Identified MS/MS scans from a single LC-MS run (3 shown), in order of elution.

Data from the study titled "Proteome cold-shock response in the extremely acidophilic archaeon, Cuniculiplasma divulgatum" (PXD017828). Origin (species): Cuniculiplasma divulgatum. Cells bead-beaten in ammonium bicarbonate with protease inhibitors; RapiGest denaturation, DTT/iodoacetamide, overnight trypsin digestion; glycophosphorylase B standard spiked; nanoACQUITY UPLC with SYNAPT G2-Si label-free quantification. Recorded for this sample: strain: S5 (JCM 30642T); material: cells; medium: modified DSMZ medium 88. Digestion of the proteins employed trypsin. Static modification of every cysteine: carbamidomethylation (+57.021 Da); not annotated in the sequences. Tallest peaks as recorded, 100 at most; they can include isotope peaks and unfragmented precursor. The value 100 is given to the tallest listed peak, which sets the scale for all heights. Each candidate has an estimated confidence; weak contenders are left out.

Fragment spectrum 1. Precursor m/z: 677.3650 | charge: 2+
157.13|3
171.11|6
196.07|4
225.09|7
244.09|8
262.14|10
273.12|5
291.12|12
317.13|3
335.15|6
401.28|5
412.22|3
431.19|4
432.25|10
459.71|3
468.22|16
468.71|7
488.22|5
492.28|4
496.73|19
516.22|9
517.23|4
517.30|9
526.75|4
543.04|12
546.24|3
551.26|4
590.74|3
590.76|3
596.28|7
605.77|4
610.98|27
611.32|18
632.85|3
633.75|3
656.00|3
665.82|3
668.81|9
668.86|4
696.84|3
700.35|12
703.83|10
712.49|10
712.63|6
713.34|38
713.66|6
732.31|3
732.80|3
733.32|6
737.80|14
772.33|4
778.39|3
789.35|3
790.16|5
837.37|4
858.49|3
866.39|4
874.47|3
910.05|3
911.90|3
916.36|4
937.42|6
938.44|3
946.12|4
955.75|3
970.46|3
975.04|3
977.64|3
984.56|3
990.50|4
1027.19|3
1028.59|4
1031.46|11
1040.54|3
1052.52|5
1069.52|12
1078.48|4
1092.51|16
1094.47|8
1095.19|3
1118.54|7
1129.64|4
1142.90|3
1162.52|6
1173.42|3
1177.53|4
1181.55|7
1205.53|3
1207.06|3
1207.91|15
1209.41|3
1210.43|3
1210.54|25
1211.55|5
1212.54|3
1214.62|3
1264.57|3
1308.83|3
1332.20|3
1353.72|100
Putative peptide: SHTGLGNVVVTNR
Posterior probability: 85%
Formula: C56H96N20O19
Precursor mass error: -0.5 ppm
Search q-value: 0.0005
Precursor neutral mass: 1352.715 Da
Stretches of unproven order: S1-H2, G4-L5, G6-R13
Fragment assignments: 858.49 y8, 1028.59 y10 +GL, 1129.64 y11 +T, 225.09 b2 +SH, 668.86 precursor-NH3 2+, 1353.72 precursor

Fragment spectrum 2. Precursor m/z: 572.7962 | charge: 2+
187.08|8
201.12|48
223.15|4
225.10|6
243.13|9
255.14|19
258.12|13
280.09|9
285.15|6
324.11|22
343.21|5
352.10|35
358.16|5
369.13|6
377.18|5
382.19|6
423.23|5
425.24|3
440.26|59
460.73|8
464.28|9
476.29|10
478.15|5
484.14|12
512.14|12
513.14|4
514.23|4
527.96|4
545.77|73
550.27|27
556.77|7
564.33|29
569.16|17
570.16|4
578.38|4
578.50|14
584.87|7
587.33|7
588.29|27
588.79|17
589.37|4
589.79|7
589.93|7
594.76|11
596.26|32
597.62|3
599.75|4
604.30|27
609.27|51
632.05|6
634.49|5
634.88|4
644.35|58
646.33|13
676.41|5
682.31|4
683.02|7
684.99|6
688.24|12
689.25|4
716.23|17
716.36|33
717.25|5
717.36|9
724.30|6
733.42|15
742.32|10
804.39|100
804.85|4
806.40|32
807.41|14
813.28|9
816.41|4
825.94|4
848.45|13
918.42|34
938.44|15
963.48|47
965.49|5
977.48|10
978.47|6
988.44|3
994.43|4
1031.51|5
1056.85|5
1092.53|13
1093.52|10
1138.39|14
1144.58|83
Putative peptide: ILSDPEISDR
Posterior probability: 90%
Formula: C48H81N13O19
Precursor mass error: +0.6 ppm
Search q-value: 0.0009
Precursor neutral mass: 1143.578 Da
Stretches of unproven order: S3-D4, P5-I7, S8-R10
Fragment assignments: 377.18 y3 +SDR, 716.36 y6 +PEI, 918.42 y8 +SD, 1031.51 y9 +L, 1144.58 precursor, 717.36 y6 iso1

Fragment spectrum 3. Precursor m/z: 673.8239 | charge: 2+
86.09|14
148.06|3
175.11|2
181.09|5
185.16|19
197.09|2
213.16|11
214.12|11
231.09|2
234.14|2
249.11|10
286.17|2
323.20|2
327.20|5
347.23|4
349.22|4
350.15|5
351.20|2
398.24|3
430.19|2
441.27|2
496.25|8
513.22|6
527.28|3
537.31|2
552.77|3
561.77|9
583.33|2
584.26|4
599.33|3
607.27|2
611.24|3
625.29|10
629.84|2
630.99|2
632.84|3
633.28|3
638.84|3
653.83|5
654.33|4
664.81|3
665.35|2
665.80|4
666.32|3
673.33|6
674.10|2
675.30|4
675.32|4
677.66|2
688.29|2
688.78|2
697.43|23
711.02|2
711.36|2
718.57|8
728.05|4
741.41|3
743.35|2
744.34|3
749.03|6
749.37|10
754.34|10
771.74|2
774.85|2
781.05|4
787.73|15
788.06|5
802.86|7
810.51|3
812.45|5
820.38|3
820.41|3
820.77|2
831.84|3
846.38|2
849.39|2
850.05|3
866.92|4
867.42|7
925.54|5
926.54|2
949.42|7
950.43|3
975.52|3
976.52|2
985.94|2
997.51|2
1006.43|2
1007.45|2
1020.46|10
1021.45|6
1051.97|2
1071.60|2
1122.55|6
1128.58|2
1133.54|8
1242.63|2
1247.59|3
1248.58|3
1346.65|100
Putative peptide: NVLEQCNGSTPK
Posterior probability: 90%
Formula: C54H91N17O21S
Precursor mass error: +2.7 ppm
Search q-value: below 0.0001
Precursor neutral mass: 1345.633 Da
Stretches of unproven order: N1-V2, E4-C6, N7-K12
Fragment assignments: 1020.46 y9, 1133.54 y10 +L, 214.12 b2 +NV, 327.20 b3 +L, 744.34 b6 +EQC, 197.09 b2-NH3, 664.81 precursor-H2O 2+, 1346.65 precursor